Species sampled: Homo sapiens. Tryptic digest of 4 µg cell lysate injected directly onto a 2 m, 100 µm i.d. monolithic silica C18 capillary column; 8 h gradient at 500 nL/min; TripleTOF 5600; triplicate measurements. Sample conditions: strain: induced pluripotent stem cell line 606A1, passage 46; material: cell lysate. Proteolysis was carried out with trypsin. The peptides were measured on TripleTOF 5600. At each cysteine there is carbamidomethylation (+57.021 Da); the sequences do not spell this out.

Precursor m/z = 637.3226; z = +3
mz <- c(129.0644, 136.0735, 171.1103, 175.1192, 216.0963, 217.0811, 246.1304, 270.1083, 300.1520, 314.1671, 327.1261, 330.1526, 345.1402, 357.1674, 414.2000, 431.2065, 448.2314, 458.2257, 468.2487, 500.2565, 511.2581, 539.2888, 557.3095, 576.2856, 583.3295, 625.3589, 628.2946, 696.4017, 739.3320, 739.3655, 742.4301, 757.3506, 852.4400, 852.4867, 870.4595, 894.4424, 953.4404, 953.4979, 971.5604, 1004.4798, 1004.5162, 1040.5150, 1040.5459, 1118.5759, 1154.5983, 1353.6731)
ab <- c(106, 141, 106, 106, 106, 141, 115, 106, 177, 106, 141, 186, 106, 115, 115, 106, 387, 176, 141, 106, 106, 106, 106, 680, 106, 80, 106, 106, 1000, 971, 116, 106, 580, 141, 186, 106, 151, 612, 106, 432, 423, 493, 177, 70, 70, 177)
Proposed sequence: GASELVAELSTLYQCIR
Posterior probability: 0.99
PTMs: only the fixed ones; Formula: C82H136N22O28S; Calculated monoisotopic mass: 1908.9615 Da; Source protein: Negative elongation factor C/D (NELFCD, Q8IXH7); Residues: 403-419; Protein's organism: Homo sapiens; Stretches of unproven order: G1-A2, A7-L9, C15-I16
Assigned peaks: y5 (739.3655); y4 (576.2856); y7 (953.4979); y6 (852.4400); y8 (1040.5150); y3 (448.2314); b9 (870.4595); y11 (1353.6731); b5 (458.2257); y7-H2O^2+ (468.2487); imm Y (136.0735); internal-SE (217.0811); b4-H2O (327.1261); b6-H2O (539.2888); b2 (129.0644); y1 (175.1192); b3 (216.0963); b4 (345.1402); y3-NH3 (431.2065)